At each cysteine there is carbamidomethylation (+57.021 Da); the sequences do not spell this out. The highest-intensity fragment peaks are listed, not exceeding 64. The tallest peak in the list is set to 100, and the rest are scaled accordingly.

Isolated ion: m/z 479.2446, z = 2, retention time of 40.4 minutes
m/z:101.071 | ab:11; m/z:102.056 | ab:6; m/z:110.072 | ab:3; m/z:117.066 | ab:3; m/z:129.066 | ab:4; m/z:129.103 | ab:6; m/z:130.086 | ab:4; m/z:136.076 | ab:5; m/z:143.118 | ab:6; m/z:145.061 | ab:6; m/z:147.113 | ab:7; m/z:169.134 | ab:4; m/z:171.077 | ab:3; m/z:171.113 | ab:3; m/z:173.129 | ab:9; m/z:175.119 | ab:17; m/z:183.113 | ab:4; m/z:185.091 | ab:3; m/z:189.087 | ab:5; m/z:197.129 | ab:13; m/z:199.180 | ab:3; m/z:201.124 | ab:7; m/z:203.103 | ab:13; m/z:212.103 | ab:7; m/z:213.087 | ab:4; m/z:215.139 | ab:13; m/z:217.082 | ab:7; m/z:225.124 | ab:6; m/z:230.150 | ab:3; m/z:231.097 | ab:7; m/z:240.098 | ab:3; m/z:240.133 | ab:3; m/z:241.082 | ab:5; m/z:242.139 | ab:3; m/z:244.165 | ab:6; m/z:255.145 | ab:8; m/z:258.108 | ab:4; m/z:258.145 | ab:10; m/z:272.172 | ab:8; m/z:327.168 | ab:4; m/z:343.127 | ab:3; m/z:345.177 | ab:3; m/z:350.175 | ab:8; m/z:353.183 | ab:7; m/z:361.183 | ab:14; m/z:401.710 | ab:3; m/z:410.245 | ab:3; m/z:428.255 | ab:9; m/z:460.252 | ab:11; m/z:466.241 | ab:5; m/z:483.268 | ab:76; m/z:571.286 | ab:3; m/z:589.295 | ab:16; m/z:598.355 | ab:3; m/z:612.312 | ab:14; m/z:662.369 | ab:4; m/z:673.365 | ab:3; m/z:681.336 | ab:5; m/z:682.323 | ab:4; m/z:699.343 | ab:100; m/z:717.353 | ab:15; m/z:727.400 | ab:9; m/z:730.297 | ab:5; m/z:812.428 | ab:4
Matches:
1. TEEAVPSPK - fair, 70%
Measured neutral mass: 956.475 Da
Peak identities:
ion	m/z
y1	147.113
y2	244.165
y4	428.255
y6	598.355
y7	727.400
b2	231.097
y1-H2O	129.103
y1-NH3	130.086
y4-H2O	410.245
b2-H2O	213.087
a2	203.103
immonium E	102.056

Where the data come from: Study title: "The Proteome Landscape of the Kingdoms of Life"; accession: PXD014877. Sample details: organism: Gallus gallus; fraction: high-pH fraction 7. The sample was digested using trypsin. MS2 spectra: HCD, acquired on Q Exactive.